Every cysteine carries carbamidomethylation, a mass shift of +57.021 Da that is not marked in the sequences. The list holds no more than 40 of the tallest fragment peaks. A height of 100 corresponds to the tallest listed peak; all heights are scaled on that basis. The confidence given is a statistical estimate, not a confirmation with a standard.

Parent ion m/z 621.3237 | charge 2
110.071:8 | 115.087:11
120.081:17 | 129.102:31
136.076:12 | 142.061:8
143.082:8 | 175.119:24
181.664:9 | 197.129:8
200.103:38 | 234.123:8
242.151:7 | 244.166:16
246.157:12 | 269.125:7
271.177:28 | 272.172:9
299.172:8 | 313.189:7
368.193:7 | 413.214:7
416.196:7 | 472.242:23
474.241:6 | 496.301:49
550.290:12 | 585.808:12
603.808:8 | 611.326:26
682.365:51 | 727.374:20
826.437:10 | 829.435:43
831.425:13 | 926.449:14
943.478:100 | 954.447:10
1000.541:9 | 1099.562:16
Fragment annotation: 175.119: y1 +R; 246.157: y2 +A; 496.301: y4 +HL; 611.326: y5 +D; 682.365: y6 +A; 829.435: y7 +F; 943.478: y8 +N; 472.242: y8^2; 1099.562: y10 +GV; 550.290: y10^2; 585.808: y11^2 +A; 143.082: b2 +AA; 200.103: b3 +G; 299.172: b4 +V; 413.214: b5 +N; 926.449: y8-17; 115.087: a2; 271.177: a4; 110.071: imm(H); 120.081: imm(F)
Plausible peptides:
1) AAGVNFADHLAR 0.99
Backbone bonds with an ion: 10 of 11
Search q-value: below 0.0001
Taxon: Mycobacterium tuberculosis
Measured neutral mass: 1240.633 Da

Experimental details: Sample source (organism): Mycobacterium tuberculosis H37Rv. Protein cleavage by trypsin. Analysis was carried out on Orbitrap Eclipse.